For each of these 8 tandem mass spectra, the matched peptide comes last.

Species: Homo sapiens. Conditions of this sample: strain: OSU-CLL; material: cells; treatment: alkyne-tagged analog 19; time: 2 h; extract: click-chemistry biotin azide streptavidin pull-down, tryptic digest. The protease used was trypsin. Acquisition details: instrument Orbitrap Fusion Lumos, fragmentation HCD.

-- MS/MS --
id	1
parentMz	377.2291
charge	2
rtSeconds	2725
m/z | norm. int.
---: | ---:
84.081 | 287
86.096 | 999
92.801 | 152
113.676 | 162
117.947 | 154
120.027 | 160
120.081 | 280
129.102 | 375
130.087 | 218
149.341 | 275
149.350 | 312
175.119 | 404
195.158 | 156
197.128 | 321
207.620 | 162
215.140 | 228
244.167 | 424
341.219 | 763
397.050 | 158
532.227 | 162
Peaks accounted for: imm. L/I at 86.10, y3+ at 341.22, y2+ at 244.17, y1-H2O+ at 129.10, imm. K-NH3 at 84.08, a2+ at 215.14, y1-NH3+ at 130.09
Sequence: ELGLPPK
Estimated confidence: highly likely

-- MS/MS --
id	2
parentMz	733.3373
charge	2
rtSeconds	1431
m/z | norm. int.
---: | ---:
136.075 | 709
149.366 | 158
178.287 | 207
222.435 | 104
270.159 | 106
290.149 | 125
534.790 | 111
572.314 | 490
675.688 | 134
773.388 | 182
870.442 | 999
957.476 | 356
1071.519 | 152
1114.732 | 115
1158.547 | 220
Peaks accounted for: y8+ at 870.44, imm. Y at 136.08, y5+ at 572.31, y9+ at 957.48, y11+ at 1158.55, y7+ at 773.39, y10+ at 1071.52
Sequence: GSYSNSPSNPVNSR
Estimated confidence: highly likely

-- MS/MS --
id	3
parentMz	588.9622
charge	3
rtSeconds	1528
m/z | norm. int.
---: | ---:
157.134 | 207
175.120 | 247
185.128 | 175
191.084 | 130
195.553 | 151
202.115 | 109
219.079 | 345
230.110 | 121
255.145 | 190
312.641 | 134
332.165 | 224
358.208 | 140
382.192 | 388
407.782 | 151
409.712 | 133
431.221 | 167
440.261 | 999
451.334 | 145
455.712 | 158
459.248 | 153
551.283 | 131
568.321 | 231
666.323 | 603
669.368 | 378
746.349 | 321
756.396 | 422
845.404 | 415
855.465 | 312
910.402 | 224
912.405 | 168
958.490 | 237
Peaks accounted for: y4+ at 440.26, b6+ at 666.32, y7+ at 756.40, b7++ at 382.19, y6+ at 669.37, b7-NH3+ at 746.35, y8+ at 855.47, y1+ at 175.12, y5+ at 568.32, b8+ at 910.40, a2+ at 157.13, y2-NH3+ at 255.15, b2+ at 185.13, b8++ at 455.71, y5-NH3+ at 551.28
Sequence: ALSHQEPM(+15.99)VSTQPAPR
Estimated confidence: almost certain

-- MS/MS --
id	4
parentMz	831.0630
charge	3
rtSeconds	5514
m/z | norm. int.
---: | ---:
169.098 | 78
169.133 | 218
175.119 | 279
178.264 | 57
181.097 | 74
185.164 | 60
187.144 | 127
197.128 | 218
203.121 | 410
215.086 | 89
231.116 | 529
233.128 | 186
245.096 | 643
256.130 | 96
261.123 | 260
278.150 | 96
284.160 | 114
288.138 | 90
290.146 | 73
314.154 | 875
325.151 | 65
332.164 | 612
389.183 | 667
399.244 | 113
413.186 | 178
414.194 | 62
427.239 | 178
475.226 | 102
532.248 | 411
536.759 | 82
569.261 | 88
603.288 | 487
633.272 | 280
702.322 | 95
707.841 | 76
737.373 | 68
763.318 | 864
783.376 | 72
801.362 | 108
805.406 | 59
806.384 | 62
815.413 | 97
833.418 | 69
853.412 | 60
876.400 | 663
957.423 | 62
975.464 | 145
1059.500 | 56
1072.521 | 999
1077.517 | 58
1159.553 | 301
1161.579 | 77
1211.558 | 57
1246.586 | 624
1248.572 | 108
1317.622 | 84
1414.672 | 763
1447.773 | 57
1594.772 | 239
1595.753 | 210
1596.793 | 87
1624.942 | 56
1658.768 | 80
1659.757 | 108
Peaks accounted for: y10+ at 1072.52, b3-H2O+ at 314.15, y7+ at 763.32, y14+ at 1414.67, internal PYQ at 389.18, y8+ at 876.40, internal PM(+15.99) at 245.10, y12+ at 1246.59, b3+ at 332.16, b2+ at 231.12, y6+ at 603.29, y5+ at 532.25, a2+ at 203.12, y11+ at 1159.55, internal PYQPM(+15.99) at 633.27, y1+ at 175.12, internal PY at 261.12, y16-CH4SO+ at 1594.77, internal PV-CO at 169.13, internal PV at 197.13, internal PY-CO at 233.13, b4-H2O+ at 427.24, internal PM(+15.99)PA at 413.19, y9+ at 975.46, internal SPV at 284.16, y4+ at 475.23, b7-H2O+ at 815.41, internal PAS at 256.13, y13+ at 1317.62, y10++ at 536.76, y16+ at 1658.77, internal PA at 169.10, y14++ at 707.84, y2+ at 290.15, b7+ at 833.42, b9+ at 1077.52, b9-H2O+ at 1059.50
Sequence: VMTIPYQPM(+15.99)PASSPVIC(+57.02)AGGQDR
Estimated confidence: almost certain

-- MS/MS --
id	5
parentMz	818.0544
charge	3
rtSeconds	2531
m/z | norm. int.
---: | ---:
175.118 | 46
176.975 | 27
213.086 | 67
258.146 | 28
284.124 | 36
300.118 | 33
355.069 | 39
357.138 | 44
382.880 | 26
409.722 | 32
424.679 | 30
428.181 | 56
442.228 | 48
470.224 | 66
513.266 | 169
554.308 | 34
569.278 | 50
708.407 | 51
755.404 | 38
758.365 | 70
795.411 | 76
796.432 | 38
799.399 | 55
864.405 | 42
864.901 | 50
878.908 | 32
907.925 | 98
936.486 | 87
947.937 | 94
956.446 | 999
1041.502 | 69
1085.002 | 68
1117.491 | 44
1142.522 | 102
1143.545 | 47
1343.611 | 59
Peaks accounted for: y21++ at 956.45, y25++ at 1142.52, y20++ at 907.93, y21-NH3++ at 947.94, y9+ at 795.41, y23++ at 1041.50, y24++ at 1085.00, internal PD at 213.09, internal PDSGL at 470.22, y14+ at 1343.61, b5+ at 428.18, y19++ M+1 at 864.90, y1+ at 175.12, internal PDSG at 357.14, y19++ at 864.41, b3+ at 284.12, y6+ at 554.31, internal PDS at 300.12, internal SGL at 258.15
Sequence: APDSGLPSGGGGRPGC(+57.02)AYPGSPGPGAR
Estimated confidence: highly likely

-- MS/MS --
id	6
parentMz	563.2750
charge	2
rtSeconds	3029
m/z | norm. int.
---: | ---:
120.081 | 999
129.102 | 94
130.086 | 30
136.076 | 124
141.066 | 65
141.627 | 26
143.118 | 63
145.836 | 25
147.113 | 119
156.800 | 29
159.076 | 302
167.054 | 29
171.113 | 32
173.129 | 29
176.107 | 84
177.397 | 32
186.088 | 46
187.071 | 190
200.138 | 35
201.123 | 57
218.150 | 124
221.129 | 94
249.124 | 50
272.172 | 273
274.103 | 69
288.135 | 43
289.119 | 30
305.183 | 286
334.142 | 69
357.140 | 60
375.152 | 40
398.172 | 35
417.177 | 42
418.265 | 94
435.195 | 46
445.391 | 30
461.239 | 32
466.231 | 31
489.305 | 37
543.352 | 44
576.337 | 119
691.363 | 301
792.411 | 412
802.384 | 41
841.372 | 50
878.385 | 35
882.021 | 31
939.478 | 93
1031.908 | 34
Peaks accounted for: imm. F at 120.08, y8+ at 792.41, a2+ at 159.08, y7+ at 691.36, y3+ at 305.18, b2+ at 187.07, y2+ at 218.15, y6+ at 576.34, y1+ at 147.11, y1-H2O+ at 129.10, internal FT-CO at 221.13, y4+ at 418.27, y9+ at 939.48, internal DSA at 274.10, b3+ at 334.14, y2-NH3+ at 201.12, internal FT at 249.12, b4-H2O+ at 417.18, internal TDSA at 375.15, y5+ at 489.31, y2-H2O+ at 200.14, y9-H2O++ at 461.24, y1-NH3+ at 130.09
Sequence: DAFTDSAISAK
Estimated confidence: almost certain

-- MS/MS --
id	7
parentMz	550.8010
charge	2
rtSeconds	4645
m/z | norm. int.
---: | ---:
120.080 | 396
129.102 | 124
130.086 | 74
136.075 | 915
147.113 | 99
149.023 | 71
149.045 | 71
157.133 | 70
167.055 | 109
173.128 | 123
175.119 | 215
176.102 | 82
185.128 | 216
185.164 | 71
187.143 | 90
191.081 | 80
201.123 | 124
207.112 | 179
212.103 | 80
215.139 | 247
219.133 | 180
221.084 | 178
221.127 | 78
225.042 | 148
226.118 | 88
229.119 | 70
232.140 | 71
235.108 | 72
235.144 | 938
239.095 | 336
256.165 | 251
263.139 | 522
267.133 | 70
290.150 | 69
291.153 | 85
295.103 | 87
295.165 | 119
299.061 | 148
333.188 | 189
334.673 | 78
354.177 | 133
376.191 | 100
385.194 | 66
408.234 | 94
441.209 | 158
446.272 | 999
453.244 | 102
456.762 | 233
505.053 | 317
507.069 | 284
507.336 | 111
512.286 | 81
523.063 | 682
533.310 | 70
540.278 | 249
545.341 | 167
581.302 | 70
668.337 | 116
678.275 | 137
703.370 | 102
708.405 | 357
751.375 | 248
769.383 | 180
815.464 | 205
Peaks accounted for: b5+ at 540.28, b7-H2O+ at 751.38, y2+ at 219.13, b7+ at 769.38, b4+ at 441.21, y2-H2O+ at 201.12, b6+ at 668.34, a5+ at 512.29
Sequence: SPQQVQTLLS
Estimated confidence: highly likely

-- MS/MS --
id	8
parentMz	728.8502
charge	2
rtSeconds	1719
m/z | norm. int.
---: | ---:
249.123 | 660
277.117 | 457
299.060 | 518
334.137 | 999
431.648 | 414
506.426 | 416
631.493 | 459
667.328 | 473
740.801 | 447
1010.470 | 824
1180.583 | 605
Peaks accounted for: b3+ at 334.14, y10+ at 1010.47, a2+ at 249.12, y12+ at 1180.58, y7+ at 667.33, b2+ at 277.12
Sequence: FEGLSQQSSTSSAK
Estimated confidence: highly likely